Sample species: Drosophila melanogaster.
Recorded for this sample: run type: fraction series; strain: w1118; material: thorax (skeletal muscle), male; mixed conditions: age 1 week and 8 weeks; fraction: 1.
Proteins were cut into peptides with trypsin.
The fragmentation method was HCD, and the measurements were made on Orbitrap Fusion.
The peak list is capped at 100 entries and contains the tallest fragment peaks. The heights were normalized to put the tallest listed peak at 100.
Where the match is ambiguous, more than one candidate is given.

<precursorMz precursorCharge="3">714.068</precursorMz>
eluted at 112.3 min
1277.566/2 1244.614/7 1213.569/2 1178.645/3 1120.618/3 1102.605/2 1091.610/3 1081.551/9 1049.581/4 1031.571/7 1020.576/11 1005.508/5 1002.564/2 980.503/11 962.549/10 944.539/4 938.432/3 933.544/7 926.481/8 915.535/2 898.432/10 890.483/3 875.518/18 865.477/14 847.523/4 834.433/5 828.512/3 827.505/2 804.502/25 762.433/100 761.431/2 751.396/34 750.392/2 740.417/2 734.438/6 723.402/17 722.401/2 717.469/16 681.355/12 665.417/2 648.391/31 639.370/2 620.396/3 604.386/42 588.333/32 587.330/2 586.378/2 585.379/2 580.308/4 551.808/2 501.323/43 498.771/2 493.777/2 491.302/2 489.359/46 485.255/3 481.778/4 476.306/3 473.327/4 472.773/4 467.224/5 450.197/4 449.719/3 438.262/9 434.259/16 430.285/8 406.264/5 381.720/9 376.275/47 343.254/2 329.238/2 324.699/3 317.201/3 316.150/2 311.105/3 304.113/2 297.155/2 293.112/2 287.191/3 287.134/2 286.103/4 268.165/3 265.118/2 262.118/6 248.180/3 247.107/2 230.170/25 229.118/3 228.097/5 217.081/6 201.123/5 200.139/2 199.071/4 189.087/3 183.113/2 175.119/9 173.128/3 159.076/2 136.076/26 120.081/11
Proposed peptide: (+229.16)-SLAFNISSASESLDLK(+229.16)
Confidence: 0.99
Competing matches: -
Elemental formula: C89[13C]8H160N20[15N]2O31 | Calculated monoisotopic mass: 2139.1829 Da | Matched intensity: 61% | Cleavages seen: 15 of 15 | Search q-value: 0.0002 | Taxon: Drosophila melanogaster | Precursor neutral mass: 2139.182 Da | Order not fixed by the main ion series: none
Annotated peaks: immonium F 120.08; internal SA 159.08; internal IS-CO 173.13; internal IS-H2O 183.11; internal SE-CO 189.09; internal SE-H2O 199.07; internal IS 201.12; internal SE 217.08; internal LD 229.12; intact tag 230.17; internal FN 262.12; internal SES-H2O 286.10; internal SES 304.11; internal SLD 316.15; b1 317.20; y1 376.28; b2 430.29; a3 473.33; y2 489.36; b3 501.32; y3-H2O 586.38; y3 604.39; a4 620.40; b4 648.39; y4 717.47; a5 734.44; b5 762.43; y5 804.50; a6 847.52; b6 875.52; y6-H2O 915.54; y6 933.54; b7-H2O 944.54; b7 962.55; y7-H2O 1002.56; y7 1020.58; b8-H2O 1031.57; b8 1049.58; y8 1091.61; b9-H2O 1102.61; b9 1120.62; y9 1178.65
Likely also present: (+229.16)-GFPGYM(+15.99)YTDLATIYER [z=3] - y1 175.12; b2 434.26; y3 467.22; y4 580.31; b4 588.33; y5 681.36; b5 751.40; y7 865.48; b6 898.43; y8 980.50; y9 1081.55; y10 1244.61; b9 1277.57